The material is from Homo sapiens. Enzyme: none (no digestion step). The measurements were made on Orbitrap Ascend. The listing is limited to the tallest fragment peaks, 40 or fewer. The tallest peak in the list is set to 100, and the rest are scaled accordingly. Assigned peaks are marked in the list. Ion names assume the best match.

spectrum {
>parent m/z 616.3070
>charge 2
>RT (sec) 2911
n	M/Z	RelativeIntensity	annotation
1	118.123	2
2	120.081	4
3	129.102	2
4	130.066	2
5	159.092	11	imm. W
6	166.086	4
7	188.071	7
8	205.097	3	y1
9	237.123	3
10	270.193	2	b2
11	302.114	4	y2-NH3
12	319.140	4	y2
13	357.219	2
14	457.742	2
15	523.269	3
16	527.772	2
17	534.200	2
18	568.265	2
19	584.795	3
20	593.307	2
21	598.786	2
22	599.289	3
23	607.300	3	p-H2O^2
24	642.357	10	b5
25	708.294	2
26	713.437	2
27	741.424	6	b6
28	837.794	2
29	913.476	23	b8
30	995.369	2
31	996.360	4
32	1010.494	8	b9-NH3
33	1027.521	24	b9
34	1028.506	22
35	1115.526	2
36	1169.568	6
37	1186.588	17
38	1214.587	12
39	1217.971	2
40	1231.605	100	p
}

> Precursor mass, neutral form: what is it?
It comes to 1230.599 Da, via (m/z − 1.00728) × 2.

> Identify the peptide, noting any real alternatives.
RIKEDVGDNW - 0.99

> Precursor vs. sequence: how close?
The error is +0.1 ppm, given a calculated m/z of 616.3069.